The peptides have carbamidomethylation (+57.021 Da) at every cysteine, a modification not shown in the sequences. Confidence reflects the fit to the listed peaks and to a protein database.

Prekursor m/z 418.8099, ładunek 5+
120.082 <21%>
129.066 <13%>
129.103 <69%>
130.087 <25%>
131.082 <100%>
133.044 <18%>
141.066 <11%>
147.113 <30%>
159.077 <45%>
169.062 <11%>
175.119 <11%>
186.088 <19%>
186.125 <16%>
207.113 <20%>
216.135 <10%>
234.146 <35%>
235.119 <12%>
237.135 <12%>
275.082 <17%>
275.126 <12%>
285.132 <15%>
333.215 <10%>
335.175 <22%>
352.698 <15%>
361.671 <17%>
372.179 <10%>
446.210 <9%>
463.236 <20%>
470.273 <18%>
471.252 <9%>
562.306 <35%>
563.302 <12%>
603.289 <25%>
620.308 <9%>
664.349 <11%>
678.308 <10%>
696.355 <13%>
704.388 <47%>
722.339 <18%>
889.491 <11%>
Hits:
1. ASAGQFHHM[Oxidation]FAGKPHHVSK (prob. 90%)
Mods: oxidation on M9; Measured neutral mass: 2089.013 Da
Identified fragments:
120.082 → imm(F)
129.066 → internal AG
129.103 → y1-H2O
130.087 → y1-NH3
131.082 → a2
141.066 → b2-H2O
147.113 → y1
159.077 → b2
186.088 → internal GQ
186.125 → internal GK
216.135 → y2-H2O
234.146 → y2
235.119 → internal PH
237.135 → internal HV
275.126 → internal HH
333.215 → y3
352.698 → y6++
372.179 → internal PHH
470.273 → y4
696.355 → y12++
704.388 → y6

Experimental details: The sample under study is from Arabidopsis thaliana. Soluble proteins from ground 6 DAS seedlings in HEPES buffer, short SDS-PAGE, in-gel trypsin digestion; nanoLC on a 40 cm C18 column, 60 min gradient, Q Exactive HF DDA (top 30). Sample details: strain: Col-0; genotype: wild type; material: seedlings (cotyledons); treatment: none (no lincomycin); time: 6 days after sowing; extract: soluble protein fraction. Peptides were produced with trypsin as the protease.